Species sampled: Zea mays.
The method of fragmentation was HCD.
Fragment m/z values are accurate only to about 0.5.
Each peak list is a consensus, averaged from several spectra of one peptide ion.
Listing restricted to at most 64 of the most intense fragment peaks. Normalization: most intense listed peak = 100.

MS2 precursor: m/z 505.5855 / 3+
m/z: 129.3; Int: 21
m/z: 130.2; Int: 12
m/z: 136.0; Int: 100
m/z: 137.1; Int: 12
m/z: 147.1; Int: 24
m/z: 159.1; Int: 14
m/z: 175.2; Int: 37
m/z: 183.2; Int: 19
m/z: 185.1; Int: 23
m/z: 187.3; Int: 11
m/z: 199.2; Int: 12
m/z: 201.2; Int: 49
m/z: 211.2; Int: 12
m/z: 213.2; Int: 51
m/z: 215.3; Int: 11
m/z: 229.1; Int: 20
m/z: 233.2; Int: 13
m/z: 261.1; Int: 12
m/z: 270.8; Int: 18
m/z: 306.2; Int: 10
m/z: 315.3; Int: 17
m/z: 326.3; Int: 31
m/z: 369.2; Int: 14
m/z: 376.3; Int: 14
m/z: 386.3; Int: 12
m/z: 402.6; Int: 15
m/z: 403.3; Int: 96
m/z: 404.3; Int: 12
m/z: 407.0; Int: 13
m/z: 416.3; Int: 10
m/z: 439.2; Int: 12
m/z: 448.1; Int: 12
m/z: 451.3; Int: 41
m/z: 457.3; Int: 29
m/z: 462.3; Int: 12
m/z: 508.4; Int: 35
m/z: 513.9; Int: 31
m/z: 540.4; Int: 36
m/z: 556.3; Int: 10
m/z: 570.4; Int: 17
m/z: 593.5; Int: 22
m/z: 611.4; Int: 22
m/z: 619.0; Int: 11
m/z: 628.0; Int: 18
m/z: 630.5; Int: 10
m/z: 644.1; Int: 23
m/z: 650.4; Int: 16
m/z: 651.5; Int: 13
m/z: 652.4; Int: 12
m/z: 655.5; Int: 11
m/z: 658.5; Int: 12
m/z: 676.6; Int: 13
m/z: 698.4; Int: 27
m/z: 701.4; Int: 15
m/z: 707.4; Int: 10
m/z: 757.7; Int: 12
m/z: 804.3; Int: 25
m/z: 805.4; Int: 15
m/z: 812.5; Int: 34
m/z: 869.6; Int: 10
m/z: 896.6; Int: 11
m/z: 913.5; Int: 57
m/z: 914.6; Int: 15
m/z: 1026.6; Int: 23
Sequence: YPDILTNSAHPMR (99%)
Modified residues: none | Intensity explained: 42% | Bonds covered: 12 of 12 | Order taken from the database: none
Peak identities:
- y1, 175.2
- a2, 233.2
- b2, 261.1
- y4^2+, 270.8
- y2, 306.2
- b3, 376.3
- y3, 403.3
- y3 isotope, 404.3
- y7^2+, 407.0
- y12^3+, 451.3
- y8^2+, 457.3
- y9^2+, 513.9
- y4, 540.4
- y10^2+, 570.4
- y5, 611.4
- y11^2+, 628.0
- y12^2+, 676.6
- y6, 698.4
- y7, 812.5
- y8, 913.5
- y8 isotope, 914.6
- y9, 1026.6